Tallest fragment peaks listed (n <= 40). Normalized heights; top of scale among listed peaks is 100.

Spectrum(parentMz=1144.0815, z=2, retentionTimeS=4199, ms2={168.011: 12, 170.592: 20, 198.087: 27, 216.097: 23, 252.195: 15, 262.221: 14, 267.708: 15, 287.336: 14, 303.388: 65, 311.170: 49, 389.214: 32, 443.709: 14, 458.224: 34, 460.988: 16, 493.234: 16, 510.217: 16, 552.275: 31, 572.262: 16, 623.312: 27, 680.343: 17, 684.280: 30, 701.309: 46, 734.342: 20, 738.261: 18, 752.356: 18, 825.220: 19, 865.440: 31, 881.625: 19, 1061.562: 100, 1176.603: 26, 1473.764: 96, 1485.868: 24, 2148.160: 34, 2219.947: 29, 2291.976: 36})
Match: [+57.0215]-GTLEDQIVQANPVLEAYGNAK
ID confidence: 0.65
Runners-up: something else, 0.35
Precursor neutral mass: 2286.148 Da
Peak labels: y4 389.214, y5 552.275, y6 623.312, y7 752.356, y8 865.440, y10 1061.562, y14 1473.764, b2 216.097, b4 458.224, b6 701.309, y7-H2O 734.342, b2-H2O 198.087, b3-H2O 311.170, b6-NH3 684.280

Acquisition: Species: Schistosoma mansoni. Sample details: material: esophageal fragment of adult worm; time: adult, 45 days after mouse infection. The protease here was trypsin. Run on Q Exactive HF.